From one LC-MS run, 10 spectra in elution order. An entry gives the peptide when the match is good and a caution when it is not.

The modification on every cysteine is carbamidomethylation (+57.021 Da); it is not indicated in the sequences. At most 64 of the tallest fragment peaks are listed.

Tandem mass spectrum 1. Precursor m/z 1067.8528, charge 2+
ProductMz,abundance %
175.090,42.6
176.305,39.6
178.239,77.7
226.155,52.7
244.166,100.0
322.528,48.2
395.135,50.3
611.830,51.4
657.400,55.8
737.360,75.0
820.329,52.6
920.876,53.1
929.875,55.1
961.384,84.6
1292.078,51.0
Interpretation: AMGDEESGDS[Phospho]DGS[Phospho]PKTS[Phospho]PK [35%]; alternatively AMGDEES[Phospho]GDSDGS[Phospho]PKTS[Phospho]PK [15%]; alternatively other [50%]
The doubt is over which residue is modified.
Neutral mass: 2133.691 Da
Matched peaks (top candidate): 244.166: y2, 961.384: y8, 737.360: y6, 226.155: y2-18, 175.090: a2

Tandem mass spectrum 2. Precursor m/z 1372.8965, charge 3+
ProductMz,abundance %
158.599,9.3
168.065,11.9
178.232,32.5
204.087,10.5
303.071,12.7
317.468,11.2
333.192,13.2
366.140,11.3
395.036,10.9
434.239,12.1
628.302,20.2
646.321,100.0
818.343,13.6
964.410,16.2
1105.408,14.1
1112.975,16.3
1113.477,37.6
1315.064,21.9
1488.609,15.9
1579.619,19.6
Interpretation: SVSDPTSCTSSEAVS[Phospho]TSQPAMAACQHQHSSTGDPDTWK as its M+1 isotope [5%]; alternatively SVSDPTSCTSS[Phospho]EAVSTSQPAMAACQHQHSSTGDPDTWK as its M+1 isotope [5%]; alternatively SVSDPTSCTS[Phospho]SEAVSTSQPAMAACQHQHSSTGDPDTWK as its M+1 isotope [5%]; alternatively SVSDPTS[Phospho]CTSSEAVSTSQPAMAACQHQHSSTGDPDTWK as its M+1 isotope [5%]; alternatively other [80%]
The doubt is over which residue is modified.
Neutral mass: 4115.668 Da (M+1 peak)
Matched peaks (top candidate): 646.321: y5, 1113.477: y20^2+ M+1, 628.302: y5-18, 1112.975: y20^2+, 333.192: y2, 434.239: y3

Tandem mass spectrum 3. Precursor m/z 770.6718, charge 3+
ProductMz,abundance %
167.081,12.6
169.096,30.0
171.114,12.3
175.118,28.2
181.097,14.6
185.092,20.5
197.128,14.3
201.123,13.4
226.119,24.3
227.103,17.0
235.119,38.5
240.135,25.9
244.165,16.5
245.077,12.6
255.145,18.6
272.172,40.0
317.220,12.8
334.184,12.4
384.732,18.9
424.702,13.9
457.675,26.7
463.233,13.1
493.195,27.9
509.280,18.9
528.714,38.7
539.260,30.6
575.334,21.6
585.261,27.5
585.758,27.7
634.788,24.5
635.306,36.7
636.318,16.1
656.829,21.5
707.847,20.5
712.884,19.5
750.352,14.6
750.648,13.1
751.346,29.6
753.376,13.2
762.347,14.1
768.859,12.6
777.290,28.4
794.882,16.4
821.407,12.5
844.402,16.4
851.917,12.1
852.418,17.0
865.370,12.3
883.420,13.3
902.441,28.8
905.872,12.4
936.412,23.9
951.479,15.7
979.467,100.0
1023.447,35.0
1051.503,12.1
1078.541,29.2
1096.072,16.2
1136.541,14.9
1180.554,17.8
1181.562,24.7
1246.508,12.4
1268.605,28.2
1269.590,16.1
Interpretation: PDPERSS[Phospho]PPMLSADDAEYPR [75%]; alternatively PDPERS[Phospho]SPPMLSADDAEYPR [10%]
The doubt is over which residue is modified.
Neutral mass: 2308.994 Da
Matched peaks (top candidate): 272.172: y2, 635.306: y5, 1023.447: y9, 751.346: b7-98, 175.118: y1, 936.412: y8, 185.092: a2, 255.145: y2-17, 1136.541: y10, 750.352: y6, 424.702: b8-98^2+, 865.370: y7

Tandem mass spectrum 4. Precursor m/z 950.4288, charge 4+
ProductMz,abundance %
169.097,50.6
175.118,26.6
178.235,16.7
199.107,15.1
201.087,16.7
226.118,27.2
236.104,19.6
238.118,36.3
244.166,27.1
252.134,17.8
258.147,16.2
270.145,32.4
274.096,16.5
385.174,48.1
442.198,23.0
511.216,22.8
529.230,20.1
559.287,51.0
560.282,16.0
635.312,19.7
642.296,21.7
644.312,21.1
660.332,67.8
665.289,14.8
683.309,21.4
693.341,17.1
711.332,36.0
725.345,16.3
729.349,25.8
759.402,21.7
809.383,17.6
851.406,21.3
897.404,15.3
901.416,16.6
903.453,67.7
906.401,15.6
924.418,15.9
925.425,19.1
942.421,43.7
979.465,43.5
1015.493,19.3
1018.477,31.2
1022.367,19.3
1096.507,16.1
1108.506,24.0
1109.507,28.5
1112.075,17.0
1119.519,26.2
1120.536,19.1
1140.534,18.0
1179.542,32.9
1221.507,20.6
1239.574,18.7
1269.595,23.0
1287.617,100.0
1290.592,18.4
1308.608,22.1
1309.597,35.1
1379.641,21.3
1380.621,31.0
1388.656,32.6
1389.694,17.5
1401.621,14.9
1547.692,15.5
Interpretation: SAT[Phospho]PATDGSATPATDGSVTPATDGSITPATDGSVTPATDR as its M+1 isotope [40%]; alternatively S[Phospho]ATPATDGSATPATDGSVTPATDGSITPATDGSVTPATDR as its M+1 isotope [20%]; alternatively SATPATDGSAT[Phospho]PATDGSVTPATDGSITPATDGSVTPATDR as its M+1 isotope [10%]; alternatively SATPAT[Phospho]DGSATPATDGSVTPATDGSITPATDGSVTPATDR as its M+1 isotope [5%]; alternatively other [25%]
The doubt is over which residue is modified.
Neutral mass: 3797.686 Da (M+1 peak)
Matched peaks (top candidate): 1287.617: y13, 660.332: y6, 903.453: y9, 559.287: y5, 385.174: internal PATD, 942.421: b11-98, 1388.656: y14, 270.145: internal PAT, 1018.477: y10, 175.118: y1, 1119.519: y11, 1269.595: y13-18, 759.402: y7, 683.309: b8-98, 1379.641: y29^2+, 644.312: y13^2+, 635.312: y13-18^2+, 1015.493: y21^2+, 1022.367: b11-18, 252.134: internal PAT-18, 258.147: internal GSI

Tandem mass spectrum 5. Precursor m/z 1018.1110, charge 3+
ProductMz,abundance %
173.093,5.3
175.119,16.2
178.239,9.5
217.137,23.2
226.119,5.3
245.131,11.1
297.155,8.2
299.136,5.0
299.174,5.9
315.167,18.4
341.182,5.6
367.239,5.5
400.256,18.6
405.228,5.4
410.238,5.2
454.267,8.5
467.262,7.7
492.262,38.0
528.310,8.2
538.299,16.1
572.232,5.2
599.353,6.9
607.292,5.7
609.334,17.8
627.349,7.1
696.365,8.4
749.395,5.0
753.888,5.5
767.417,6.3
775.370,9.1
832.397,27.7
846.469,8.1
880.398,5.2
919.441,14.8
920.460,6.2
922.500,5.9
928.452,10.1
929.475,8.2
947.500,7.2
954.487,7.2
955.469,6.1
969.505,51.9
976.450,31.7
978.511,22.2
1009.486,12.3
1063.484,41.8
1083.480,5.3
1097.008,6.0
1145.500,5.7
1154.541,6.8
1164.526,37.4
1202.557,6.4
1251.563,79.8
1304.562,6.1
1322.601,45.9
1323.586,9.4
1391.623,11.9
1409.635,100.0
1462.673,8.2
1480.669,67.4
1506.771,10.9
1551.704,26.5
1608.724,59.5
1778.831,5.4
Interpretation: MLAESDDSGDEES[Phospho]VSQTDKTELQSTLR as its M+1 isotope [40%]; alternatively MLAESDDS[Phospho]GDEESVSQTDKTELQSTLR as its M+1 isotope [25%]; alternatively MLAES[Phospho]DDSGDEESVSQTDKTELQSTLR as its M+1 isotope [5%]; alternatively other [30%]
The doubt is over which residue is modified.
Neutral mass: 3051.311 Da (M+1 peak)
Matched peaks (top candidate): 217.137: a2, 175.119: y1, 538.299: y9^2+, 245.131: b2, 1506.771: y13, 846.469: y7, 947.500: y8, 1145.500: y20^2+, 753.888: y13^2+

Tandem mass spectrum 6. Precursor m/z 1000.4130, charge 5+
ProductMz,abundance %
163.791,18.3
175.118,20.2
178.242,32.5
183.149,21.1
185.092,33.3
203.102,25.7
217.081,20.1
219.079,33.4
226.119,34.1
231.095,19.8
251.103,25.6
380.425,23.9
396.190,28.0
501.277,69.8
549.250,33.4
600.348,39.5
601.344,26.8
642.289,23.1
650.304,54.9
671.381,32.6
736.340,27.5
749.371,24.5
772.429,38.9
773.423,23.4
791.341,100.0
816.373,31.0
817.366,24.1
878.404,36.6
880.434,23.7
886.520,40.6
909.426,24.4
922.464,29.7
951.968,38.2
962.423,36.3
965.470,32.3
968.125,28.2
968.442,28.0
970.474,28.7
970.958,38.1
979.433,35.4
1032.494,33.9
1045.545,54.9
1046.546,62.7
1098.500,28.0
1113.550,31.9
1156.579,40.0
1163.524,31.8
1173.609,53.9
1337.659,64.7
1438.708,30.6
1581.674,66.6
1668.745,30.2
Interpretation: unknown
Neutral mass: 4997.029 Da

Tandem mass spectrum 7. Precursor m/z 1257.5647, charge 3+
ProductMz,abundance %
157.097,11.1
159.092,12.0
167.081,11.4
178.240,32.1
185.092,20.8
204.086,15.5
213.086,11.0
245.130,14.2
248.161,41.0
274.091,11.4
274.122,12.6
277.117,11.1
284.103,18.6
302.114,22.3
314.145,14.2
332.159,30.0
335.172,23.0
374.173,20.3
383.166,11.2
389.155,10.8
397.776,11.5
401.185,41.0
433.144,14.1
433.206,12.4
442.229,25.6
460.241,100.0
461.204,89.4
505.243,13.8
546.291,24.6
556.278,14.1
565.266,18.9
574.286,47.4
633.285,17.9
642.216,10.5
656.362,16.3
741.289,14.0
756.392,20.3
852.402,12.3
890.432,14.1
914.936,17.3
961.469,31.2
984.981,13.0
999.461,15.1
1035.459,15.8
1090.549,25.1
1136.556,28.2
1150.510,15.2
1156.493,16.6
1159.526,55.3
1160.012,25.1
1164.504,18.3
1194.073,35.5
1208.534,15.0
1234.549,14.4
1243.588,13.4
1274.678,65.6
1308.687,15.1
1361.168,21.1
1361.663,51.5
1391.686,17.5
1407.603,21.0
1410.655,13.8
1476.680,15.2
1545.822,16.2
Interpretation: SPFEIIS[Phospho]PPAS[Phospho]PPEMTGQRVPSAPGQES[Phospho]PVPDTK [85%]; alternatively other [15%]
Neutral mass: 3769.672 Da
Matched peaks: 460.241: y4, 461.204: b4, 574.286: b5, 248.161: y2, 1194.073: y23-98^2+, 332.159: b3, 1136.556: y11-98, 442.229: y4-18, 546.291: a5, 185.092: b2, 756.392: b7-98, 374.173: internal PFE, 1391.686: y14-98, 656.362: y6, 1234.549: y11, 314.145: b3-18, 556.278: b5-18, 433.206: a4, 167.081: b2-18, 157.097: a2

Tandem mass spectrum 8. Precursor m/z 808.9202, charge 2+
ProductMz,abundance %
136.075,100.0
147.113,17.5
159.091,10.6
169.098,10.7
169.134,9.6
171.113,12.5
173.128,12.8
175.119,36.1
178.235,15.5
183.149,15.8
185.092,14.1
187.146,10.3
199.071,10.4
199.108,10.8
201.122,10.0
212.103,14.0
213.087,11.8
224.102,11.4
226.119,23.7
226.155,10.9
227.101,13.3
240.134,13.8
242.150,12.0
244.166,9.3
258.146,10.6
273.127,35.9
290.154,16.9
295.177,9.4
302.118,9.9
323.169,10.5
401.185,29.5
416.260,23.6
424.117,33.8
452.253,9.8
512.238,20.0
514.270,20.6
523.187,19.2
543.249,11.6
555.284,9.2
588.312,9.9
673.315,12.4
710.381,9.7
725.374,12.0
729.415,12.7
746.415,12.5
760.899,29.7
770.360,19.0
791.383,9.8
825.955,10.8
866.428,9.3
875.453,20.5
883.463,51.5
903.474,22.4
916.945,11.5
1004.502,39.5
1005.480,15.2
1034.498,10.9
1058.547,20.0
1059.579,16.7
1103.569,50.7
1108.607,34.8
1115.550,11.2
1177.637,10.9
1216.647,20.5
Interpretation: [Formyl]-MLQLVEESKDAGIR [70%]; alternatively other [30%]
Neutral mass: 1615.826 Da
Matched peaks: 1103.569: y10, 1004.502: y9, 175.119: y1, 273.127: b2, 401.185: b3, 416.260: y4, 514.270: b4, 875.453: y8, 1216.647: y11, 746.415: y7, 242.150: internal AGI

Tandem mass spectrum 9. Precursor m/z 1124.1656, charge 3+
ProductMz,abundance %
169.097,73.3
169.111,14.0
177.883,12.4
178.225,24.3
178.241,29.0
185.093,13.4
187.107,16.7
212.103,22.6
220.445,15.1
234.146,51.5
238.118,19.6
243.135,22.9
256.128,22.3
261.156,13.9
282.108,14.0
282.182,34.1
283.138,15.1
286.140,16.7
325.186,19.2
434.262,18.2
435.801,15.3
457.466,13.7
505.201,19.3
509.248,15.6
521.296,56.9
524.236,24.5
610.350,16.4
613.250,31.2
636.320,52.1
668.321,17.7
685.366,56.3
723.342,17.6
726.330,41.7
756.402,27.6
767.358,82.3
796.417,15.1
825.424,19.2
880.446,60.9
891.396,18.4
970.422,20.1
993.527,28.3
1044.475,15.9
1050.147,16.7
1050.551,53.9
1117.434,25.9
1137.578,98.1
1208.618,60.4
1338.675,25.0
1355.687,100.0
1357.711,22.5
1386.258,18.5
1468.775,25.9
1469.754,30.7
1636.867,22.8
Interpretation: TTTSEELEDM[Oxidation]LES[Phospho]GN[Deamidated]PAIFASGIIMDSSISK [65%]; alternatively TTTSEELEDM[Oxidation]LES[Phospho]GNPAIFASGIIMDSSISK as its M+1 isotope [15%]; alternatively other [20%]
A deamidated peptide is hard to tell from a heavier isotope of the unmodified one.
Neutral mass: 3369.475 Da
Matched peaks (top candidate): 1355.687: y13, 1137.578: y11, 767.358: y7, 169.097: internal PA, 880.446: y8, 1208.618: y12, 521.296: y5, 1050.551: y10, 636.320: y6, 234.146: y2, 282.182: internal PAI, 993.527: y9, 1468.775: y14, 1338.675: y13-17, 243.135: internal EL, 1636.867: y16, 505.201: internal LEDM[Oxidation], 891.396: b8, 434.262: y4, 286.140: b3-18, 1044.475: y20-17^2+, 185.093: b2-18

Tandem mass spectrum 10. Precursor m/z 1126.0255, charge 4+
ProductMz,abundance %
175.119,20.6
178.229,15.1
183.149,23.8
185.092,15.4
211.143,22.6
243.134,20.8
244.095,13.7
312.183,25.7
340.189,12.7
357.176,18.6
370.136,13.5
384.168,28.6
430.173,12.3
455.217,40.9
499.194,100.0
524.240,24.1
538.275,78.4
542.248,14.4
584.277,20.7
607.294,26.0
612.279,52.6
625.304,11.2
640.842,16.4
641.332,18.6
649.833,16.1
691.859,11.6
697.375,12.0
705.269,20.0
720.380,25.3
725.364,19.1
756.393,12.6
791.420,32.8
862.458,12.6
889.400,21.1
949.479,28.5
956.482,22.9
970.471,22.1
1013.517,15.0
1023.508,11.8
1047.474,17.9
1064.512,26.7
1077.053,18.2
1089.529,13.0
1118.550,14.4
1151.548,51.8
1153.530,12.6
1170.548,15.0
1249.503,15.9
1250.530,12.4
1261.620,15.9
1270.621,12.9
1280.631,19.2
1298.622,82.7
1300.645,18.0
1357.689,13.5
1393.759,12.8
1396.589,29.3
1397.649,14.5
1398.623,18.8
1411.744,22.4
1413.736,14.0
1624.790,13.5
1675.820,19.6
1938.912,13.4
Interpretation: S[Phospho]WQDLIETPLTSSGLHYLQTLPLEDSVFSDSAAIS[Phospho]PEHR as its M+1 isotope [85%]; alternatively other [15%]
Neutral mass: 4500.073 Da (M+1 peak)
Matched peaks: 499.194: b4-98, 1298.622: y12-98, 538.275: y4, 612.279: b5-98, 1151.548: y11-98, 455.217: internal PLED, 791.420: y7-98, 1396.589: y12, 384.168: b3-98, 949.479: y9-98, 1064.512: y10-98, 607.294: y5-98, 312.183: y2, 720.380: y6-98, 524.240: y9^2+, 183.149: internal PL-28, 211.143: internal PL, 889.400: y7, 243.134: internal IE, 175.119: y1, 705.269: y5, 1675.820: y30^2+, 725.364: b6-98, 1077.053: y20-98^2+, 1047.474: y9, 1249.503: y11, 542.248: internal PLEDS, 244.095: internal QD, 1938.912: y18-98, 340.189: internal PLE, 862.458: y8-98, 430.173: internal WQD

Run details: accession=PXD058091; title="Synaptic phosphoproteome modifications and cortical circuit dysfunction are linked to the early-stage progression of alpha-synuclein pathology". Biological source: Mus musculus. The protease here was trypsin. The instrument was Orbitrap Fusion Lumos, and the fragmentation method was HCD.